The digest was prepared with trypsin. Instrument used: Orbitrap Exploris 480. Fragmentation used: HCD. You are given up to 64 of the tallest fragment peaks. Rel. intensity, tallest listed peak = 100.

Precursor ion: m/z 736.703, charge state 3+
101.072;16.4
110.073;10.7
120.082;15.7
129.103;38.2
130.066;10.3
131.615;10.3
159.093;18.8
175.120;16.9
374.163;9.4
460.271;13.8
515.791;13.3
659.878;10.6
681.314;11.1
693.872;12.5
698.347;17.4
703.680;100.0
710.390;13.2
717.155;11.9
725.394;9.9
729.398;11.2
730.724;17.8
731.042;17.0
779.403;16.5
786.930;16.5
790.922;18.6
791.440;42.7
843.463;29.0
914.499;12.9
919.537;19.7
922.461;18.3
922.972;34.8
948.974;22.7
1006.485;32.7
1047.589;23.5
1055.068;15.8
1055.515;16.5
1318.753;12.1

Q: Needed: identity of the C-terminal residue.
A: Arginine, i.e. R.

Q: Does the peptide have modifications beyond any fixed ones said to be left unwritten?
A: Negative.

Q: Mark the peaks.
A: 175.12 (y1), 791.44 (y6), 919.54 (y7), 460.27 (y7++), 1047.59 (y8), 1318.75 (y11), 659.88 (y11++), 725.39 (y12++), 790.92 (y13++), 948.97 (y16++), 1006.49 (y17++), 703.68 (y18+++), 515.79 (y8-NH3++), 101.07 (immonium Q), 120.08 (immonium F)

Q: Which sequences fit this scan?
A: VPDNSDMMTAVQKFENLLR
ID confidence: firm
Not ruled out: none in contention